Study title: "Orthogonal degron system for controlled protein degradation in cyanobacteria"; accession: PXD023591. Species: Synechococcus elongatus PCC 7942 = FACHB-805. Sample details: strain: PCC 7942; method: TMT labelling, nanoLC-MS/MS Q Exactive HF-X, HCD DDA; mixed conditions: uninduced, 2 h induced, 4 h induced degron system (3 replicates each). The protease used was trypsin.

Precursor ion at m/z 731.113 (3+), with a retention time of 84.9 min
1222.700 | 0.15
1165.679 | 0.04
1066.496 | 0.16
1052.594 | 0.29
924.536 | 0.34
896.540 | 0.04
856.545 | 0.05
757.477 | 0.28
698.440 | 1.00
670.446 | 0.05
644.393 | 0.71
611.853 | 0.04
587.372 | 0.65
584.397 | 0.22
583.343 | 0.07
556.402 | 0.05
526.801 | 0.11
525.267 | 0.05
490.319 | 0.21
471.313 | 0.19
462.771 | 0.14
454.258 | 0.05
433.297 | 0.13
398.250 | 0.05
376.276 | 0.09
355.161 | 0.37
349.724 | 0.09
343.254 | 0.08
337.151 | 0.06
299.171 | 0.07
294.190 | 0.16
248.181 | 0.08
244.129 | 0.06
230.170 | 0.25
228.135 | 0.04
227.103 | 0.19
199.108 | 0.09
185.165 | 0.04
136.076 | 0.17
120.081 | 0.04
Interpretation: (tmt)-IQINPEQIGLVIGPGGK(tmt) 0.99
Mods: a TMT 6/10/11-plex tag on the N-terminus and a TMT 6/10/11-plex tag on K17
Molecular formula: C94[13C]8H173N23[15N]2O27
Monoisotopic mass: 2190.3142 Da
Cleavages seen: 15 of 16
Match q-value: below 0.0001
Residues the ladder does not order: P5-E6
Labelled peaks:
b4 698.440
y5 644.393
y4 587.372
internal-PEQ 355.161
b6 924.536
b7 1052.594
y6 757.477
intact tag 230.170
b3 584.397
y3 490.319
internal-PE 227.103
b2 471.313
y4(2+) 294.190
b9 1222.700
y2 433.297
y1 376.276
internal-PE-CO 199.108
b1 343.254
internal-QIG 299.171
internal-PEQ-H2O 337.151
y7 856.545
internal-PEQIG 525.267
a3 556.402
a4 670.446
b8 1165.679
a6 896.540
internal-IN 228.135